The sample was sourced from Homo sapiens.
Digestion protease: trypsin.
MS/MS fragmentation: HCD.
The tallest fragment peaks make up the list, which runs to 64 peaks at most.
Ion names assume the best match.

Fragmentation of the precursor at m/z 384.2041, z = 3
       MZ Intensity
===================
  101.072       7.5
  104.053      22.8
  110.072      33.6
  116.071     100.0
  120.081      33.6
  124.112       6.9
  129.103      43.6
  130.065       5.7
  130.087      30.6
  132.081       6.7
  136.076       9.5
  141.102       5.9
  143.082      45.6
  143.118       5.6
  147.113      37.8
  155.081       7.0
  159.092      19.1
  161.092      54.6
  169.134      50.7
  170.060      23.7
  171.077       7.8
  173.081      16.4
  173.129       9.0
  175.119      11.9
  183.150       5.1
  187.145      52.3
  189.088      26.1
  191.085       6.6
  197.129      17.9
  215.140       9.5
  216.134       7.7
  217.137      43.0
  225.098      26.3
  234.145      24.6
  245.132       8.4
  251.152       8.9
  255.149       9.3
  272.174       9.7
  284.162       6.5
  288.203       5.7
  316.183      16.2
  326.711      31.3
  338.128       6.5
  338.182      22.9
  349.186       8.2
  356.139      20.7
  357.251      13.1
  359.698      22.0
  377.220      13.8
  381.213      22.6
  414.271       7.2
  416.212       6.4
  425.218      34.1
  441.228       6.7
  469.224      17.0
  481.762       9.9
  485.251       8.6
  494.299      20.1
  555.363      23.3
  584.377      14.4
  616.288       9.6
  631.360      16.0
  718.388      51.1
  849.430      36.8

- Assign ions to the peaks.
  147.113 y1 +K; 234.145 y2 +S; 381.213 y3 +F; 494.299 y4 +L; 631.360 y5 +H; 316.183 y5^2; 718.388 y6 +S; 359.698 y6^2; 849.430 y7 +M; 425.218 y7^2; 481.762 y8^2 +I; 189.088 b2 +ST; 129.103 y1-H2O; 130.087 y1-NH3; 216.134 y2-H2O; 416.212 y7-H2O^2; 171.077 b2-H2O; 284.162 b3-H2O; 161.092 a2; 187.145 internal-TI-CO; 197.129 internal-TI-H2O; 215.140 internal-TI; 217.137 internal-IM-CO; 225.098 internal-SH; 245.132 internal-IM; 251.152 internal-HL; 338.128 internal-MSH-H2O; 338.182 internal-SHL; 356.139 internal-MSH; 469.224 internal-IMSH; 485.251 internal-SHLF; 104.053 immonium M; 110.072 immonium H; 120.081 immonium F

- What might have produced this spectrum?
  STIMSHLFSK
Estimated confidence: 99%

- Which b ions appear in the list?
  b2.

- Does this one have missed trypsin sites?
  The peptide contains none.